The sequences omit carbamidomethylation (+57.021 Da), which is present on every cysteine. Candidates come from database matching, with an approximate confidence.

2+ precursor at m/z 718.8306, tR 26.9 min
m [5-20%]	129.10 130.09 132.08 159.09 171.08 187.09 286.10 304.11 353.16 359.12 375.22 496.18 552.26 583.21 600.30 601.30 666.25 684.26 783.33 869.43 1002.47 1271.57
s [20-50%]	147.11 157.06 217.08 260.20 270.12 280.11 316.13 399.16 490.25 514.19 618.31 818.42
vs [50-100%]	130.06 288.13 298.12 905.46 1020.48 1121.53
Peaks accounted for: 147.11: y1; 260.20: y2; 375.22: y3; 490.25: y4; 618.31: y5; 818.42: y7; 905.46: y8; 1020.48: y9; 1121.53: y10; 316.13: b2; 129.10: y1-H2O; 130.09: y1-NH3; 600.30: y5-H2O; 1002.47: y9-H2O; 552.26: y10-H2O++; 298.12: b2-H2O; 399.16: b3-H2O; 514.19: b4-H2O; 288.13: a2; 217.08: internal-TD; 286.10: internal-TDS-H2O; 304.11: internal-TDS; 359.12: internal-QDD; 159.09: imm. W
Hits:
1. EWTDSTVQDDIK: 99%
PTMs: none | Backbone bonds with an ion: 9 of 11 | Organism: Nezara viridula

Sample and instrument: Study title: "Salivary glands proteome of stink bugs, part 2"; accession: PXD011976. The sample originates from Nezara viridula. Sample details: material: salivary glands; sex and stage: mature female; extract: soluble protein extract, trypsin digest. The proteins underwent trypsin digestion. MS used: Q Exactive Plus.